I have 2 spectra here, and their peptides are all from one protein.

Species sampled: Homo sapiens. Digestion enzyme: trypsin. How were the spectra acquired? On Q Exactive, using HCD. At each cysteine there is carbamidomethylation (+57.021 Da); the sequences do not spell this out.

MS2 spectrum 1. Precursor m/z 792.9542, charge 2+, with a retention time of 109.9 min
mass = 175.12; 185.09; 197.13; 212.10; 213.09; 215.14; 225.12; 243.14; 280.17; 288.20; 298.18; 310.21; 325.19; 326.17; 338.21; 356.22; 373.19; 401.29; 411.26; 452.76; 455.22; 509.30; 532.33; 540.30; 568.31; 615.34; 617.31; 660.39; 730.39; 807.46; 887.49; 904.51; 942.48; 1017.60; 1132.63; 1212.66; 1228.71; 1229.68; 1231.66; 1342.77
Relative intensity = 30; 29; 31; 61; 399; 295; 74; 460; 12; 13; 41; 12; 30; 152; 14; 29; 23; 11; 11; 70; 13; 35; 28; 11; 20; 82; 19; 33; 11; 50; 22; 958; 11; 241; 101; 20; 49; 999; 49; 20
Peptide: ELIPN[Deamidated]IPFQMLLR
Match probability: 0.90
Matched peaks: 1229.68 (y10), 904.51 (y7), 243.14 (b2), 213.09 (int PN[Deamidated]), 215.14 (a2), 1017.60 (y8), 326.17 (int IPN[Deamidated]), 1132.63 (y9), 615.34 (y10++), 225.12 (b2-H2O), 452.76 (y7++), 807.46 (y6), 509.30 (y8++), 660.39 (y5), 175.12 (y1), 185.09 (int PN[Deamidated]-CO), 356.22 (b3), 532.33 (y4), 373.19 (int PFQ), 887.49 (y7-NH3), 1212.66 (y10-NH3), 568.31 (b5), 1342.77 (y11), 617.31 (int PFQML), 338.21 (b3-H2O), 288.20 (y2), 540.30 (a5), 401.29 (y3)

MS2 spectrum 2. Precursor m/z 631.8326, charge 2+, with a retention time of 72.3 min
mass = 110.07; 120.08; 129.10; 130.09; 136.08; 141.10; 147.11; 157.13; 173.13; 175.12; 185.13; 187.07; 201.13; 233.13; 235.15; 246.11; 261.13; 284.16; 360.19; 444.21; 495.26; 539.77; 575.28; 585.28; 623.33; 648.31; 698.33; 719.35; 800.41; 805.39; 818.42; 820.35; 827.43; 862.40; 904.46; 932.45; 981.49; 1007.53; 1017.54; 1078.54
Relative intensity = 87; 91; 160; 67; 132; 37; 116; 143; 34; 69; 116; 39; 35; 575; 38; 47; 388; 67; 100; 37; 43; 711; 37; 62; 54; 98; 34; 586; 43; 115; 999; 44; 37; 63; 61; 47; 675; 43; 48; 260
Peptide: IAPYVAH[Oxidation]NFSK
Match probability: 0.90
Matched peaks: 818.42 (y7), 539.77 (y9++), 981.49 (y8), 719.35 (y6), 233.13 (int PY-CO), 261.13 (int PY), 1078.54 (y9), 129.10 (y1-H2O), 157.13 (a2), 136.08 (Y immonium), 185.13 (b2), 147.11 (y1), 360.19 (int PYV), 648.31 (y5), 120.08 (F immonium), 110.07 (H immonium), 130.09 (y1-NH3), 800.41 (y7-H2O), 495.26 (y4), 698.33 (int PYVAH[Oxidation]N)

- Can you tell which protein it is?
  Pyruvate carboxylase, mitochondrial (PC, P11498).

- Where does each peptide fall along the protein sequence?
  IAPYVAHNFSK (590-600), ELIPNIPFQMLLR (632-644).

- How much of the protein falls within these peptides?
  24 of 1178 amino acid residues (2%).